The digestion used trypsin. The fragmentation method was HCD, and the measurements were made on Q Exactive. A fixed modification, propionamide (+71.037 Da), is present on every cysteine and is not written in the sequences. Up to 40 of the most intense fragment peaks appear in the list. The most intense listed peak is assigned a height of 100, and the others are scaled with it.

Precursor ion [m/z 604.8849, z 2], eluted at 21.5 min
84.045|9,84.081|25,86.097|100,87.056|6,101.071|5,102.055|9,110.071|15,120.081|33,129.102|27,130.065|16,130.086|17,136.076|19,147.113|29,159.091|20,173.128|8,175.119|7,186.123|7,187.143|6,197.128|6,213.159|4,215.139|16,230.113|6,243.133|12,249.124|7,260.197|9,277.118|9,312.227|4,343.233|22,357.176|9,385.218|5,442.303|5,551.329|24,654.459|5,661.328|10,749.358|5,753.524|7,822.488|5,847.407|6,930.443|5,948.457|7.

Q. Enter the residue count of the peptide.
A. Length: 11 residues.

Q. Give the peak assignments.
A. 147.11 = y1 +K, 343.23 = y3 +PV, 442.30 = y4 +V, 654.46 = y6 +LV, 753.52 = y7 +V, 243.13 = b2 +IE, 357.18 = b3 +N, 129.10 = y1-18, 130.09 = y1-17, 215.14 = a2, 197.13 = internal VP, 213.16 = internal VL, 312.23 = internal VVL, 84.05 = immonium E-18, 84.08 = immonium K-17, 86.10 = immonium L/I, 87.06 = immonium N, 102.06 = immonium E

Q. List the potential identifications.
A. IENVVLVVPVK (very strong, 99%)
Probable co-eluting peptide: RLDFEWTLK (2+), giving 260.20 = y2, 385.22 = b3, 661.33 = b5, 847.41 = b6, 948.46 = b7